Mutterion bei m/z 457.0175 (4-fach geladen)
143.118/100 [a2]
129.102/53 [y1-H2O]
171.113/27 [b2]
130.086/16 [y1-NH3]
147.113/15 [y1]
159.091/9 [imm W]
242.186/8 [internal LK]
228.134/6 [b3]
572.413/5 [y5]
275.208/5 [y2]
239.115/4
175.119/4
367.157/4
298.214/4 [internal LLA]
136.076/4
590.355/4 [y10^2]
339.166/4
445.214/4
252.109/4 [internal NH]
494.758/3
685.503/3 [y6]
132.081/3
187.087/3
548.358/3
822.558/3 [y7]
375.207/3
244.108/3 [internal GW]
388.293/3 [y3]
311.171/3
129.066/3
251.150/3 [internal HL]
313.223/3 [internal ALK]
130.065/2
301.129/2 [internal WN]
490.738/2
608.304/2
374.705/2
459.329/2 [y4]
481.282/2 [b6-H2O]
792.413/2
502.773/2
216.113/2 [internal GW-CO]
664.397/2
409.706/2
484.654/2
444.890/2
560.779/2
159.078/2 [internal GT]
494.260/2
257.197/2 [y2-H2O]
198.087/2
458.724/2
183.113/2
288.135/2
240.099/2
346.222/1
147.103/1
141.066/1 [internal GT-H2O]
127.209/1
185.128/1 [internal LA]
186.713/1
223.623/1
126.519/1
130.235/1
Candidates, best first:
* AVGLGTFGWNHLLALKK | confident
Modified residues: none; Molecular formula: C87H137N23O20; Calculated monoisotopic mass: 1824.0410 Da; Explained intensity: 77%; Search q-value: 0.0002; Protein match: Ribonucleoside-diphosphate reductase (BG04_1875, A0A0B6AI11); Taxon: Priestia megaterium

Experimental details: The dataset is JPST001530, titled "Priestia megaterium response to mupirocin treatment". The sample is from Priestia megaterium NBRC 15308 = ATCC 14581. The study examines the expression of two isoleucyl-tRNA synthetase genes (ileS1, constitutive; ileS2, stress-induced and conferring mupirocin resistance) in Priestia megaterium. Cells were grown under control conditions and with mupirocin, and their proteomes were analysed. Proteomic analysis of Priestia megaterium cells on a Q Exactive mass spectrometer. Experimental condition: strain: NBRC 15308 (ATCC 14581). Enzyme: trypsin. For these measurements the instrument was Q Exactive.